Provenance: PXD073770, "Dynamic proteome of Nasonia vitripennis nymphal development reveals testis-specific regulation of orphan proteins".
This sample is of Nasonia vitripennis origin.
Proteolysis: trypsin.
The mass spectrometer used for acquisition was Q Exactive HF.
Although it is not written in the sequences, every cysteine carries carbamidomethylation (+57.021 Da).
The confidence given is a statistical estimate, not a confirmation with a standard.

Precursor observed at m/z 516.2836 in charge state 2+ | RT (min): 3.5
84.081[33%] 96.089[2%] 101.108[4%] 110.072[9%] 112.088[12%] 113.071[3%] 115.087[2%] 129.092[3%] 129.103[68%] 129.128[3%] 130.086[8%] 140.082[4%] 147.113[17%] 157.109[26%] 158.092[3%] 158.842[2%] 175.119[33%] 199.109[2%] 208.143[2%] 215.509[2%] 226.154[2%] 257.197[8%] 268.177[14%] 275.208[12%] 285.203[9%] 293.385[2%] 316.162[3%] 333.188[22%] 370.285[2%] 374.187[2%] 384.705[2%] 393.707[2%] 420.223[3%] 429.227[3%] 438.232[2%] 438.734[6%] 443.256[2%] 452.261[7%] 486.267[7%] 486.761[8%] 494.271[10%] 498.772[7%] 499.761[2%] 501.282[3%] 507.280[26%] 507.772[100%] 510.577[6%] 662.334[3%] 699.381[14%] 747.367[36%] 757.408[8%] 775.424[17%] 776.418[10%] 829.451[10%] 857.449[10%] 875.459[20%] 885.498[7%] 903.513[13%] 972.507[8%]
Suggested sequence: RKPTSESAR
Reliability: very high, 98%
Modifications: none; Formula: C41H74N16O15; Precursor error: +0.7 ppm; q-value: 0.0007; Protein: Plectin/eS10 N-terminal domain-containing protein (100117021, A0A7M7LIT0); Precursor neutral mass: 1030.553 Da; Order taken from the database: P3-E6
Fragment assignments: {"84.081": "imm(K-NH3)", "101.108": "imm(K)", "112.088": "imm(R-NH3)", "157.109": "y1-H2O", "158.092": "y1-NH3", "175.119": "y1", "199.109": "int(PT)", "226.154": "int(KP)", "268.177": "b2-NH3", "285.203": "b2", "316.162": "y3-NH3", "333.188": "y3", "374.187": "y7²⁺", "384.705": "b7-H2O²⁺", "393.707": "b7²⁺", "420.223": "b8-H2O²⁺", "429.227": "b8²⁺", "438.232": "y8²⁺", "507.280": "parent-H2O²⁺", "507.772": "parent-NH3²⁺", "699.381": "b6", "747.367": "y7", "829.451": "a8", "857.449": "b8", "875.459": "y8"}